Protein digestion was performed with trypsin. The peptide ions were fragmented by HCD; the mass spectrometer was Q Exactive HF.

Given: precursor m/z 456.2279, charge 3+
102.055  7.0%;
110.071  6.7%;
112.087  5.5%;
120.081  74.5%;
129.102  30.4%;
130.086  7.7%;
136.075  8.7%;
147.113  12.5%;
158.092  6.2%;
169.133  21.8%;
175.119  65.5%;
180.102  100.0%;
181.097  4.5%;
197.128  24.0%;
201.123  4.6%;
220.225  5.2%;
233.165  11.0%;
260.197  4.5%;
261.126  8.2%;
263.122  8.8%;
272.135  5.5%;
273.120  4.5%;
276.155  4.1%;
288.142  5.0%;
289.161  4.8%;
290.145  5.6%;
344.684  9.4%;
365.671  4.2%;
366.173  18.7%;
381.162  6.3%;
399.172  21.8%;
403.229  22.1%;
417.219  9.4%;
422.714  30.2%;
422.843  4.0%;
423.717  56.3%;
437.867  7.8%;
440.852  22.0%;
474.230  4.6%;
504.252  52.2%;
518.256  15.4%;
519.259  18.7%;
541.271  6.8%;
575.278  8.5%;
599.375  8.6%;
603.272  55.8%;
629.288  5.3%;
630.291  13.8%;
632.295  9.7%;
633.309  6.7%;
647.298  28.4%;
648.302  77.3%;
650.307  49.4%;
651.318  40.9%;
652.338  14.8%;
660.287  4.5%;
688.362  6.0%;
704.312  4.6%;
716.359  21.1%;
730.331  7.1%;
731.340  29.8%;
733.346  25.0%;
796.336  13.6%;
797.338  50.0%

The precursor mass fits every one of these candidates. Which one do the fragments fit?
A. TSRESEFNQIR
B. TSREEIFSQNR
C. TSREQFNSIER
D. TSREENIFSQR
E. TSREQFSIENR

B. Matched b and y fragment ions: 3 for A, 9 for B, 3 for C, 4 for D and 4 for E.

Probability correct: 99%
Identified fragments: 120.081: F immonium | 175.119: y1 | 603.272: b5 | 504.252: y4 | 651.318: y5 | 716.359: b6 | 417.219: y3 | 575.278: a5 | 102.055: E immonium | 633.309: y10++ | 158.092: y1-NH3 | 688.362: a6 | 112.087: R-NH3 immonium | 272.135: y2-NH3 | 289.161: y2 | 474.230: b4